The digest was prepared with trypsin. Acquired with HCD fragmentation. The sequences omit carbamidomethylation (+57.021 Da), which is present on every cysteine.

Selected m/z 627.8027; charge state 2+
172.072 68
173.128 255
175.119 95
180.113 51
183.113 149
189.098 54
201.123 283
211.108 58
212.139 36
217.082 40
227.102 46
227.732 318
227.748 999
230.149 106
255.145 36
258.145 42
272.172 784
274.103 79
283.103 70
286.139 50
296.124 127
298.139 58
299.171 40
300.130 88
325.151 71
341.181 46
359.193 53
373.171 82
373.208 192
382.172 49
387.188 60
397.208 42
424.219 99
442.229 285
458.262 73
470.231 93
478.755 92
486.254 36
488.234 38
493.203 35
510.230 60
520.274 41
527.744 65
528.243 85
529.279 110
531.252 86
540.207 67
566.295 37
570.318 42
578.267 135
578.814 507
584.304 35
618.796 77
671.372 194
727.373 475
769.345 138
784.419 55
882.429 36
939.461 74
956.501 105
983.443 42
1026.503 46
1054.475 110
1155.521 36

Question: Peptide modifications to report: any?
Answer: Yes; phosphorylation on S8.

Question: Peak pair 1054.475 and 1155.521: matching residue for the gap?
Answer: The gap amounts to 101.046; the matching residue is threonine (T) at residue mass 101.048.

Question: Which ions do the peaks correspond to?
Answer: [(578.814, "precursor-H3PO4 2+"), (442.229, "y4-H3PO4"), (201.123, "b2"), (173.128, "a2"), (671.372, "y6-H3PO4"), (373.208, "y3"), (183.113, "b2-H2O"), (769.345, "y6"), (578.267, "y10 2+"), (1054.475, "y9"), (529.279, "y10-H3PO4 2+"), (230.149, "int TK"), (956.501, "y9-H3PO4"), (470.231, "y8 2+"), (478.755, "y9-H3PO4 2+"), (528.243, "y9 2+ M+1"), (373.171, "b4"), (274.103, "int TDG"), (618.796, "precursor-H2O 2+"), (939.461, "y8"), (458.262, "a5"), (540.207, "y4"), (527.744, "y9 2+"), (387.188, "int TDGI"), (510.230, "int ITKS[Phospho]"), (298.139, "b3-H2O"), (784.419, "b8-H3PO4"), (286.139, "int DGI"), (227.102, "int PE"), (570.318, "y5-H3PO4"), (258.145, "y2-H2O"), (217.082, "int TD"), (486.254, "b5"), (1155.521, "y10"), (882.429, "y7"), (212.139, "int TK-H2O")]

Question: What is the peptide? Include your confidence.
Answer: VTDGITKS[Phospho]PEK, very high

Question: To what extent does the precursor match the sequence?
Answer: Theory gives m/z 627.8025; the error is then +0.3 ppm.

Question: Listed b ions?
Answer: b2, b4 and b5.

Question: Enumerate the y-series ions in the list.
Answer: y3, y4, y6, y7, y8, y9 and y10.